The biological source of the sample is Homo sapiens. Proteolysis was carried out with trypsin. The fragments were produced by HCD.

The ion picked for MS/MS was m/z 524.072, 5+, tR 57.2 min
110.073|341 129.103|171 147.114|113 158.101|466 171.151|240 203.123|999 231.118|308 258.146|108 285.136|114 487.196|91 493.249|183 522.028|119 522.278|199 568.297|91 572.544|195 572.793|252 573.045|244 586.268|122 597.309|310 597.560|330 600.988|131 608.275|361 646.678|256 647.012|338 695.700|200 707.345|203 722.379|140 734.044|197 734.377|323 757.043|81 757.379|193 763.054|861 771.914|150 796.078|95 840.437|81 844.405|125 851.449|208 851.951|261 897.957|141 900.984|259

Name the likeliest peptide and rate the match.
- MVVSDFHVFVRDVLQHVDSMQK 99%

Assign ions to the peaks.
immonium H at 110.073; y1-H2O at 129.103; y1 at 147.114; a2 at 203.123; b2 at 231.118; y2-NH3 at 258.146; internal FH at 285.136; internal SDFH at 487.196; y4 at 493.249; y15+++ at 600.988; y5 at 608.275; y16+++ at 646.678; y16+++ isotope at 647.012; y17+++ at 695.700; y6 at 707.345; y18+++ at 734.044; y18+++ isotope at 734.377; y19+++ at 763.054; y20+++ at 796.078; y7 at 844.405; y14++ at 851.449; y14++ isotope at 851.951; y15++ at 900.984

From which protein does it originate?
Monoglyceride lipase (MGLL, Q99685), residues 88 to 109.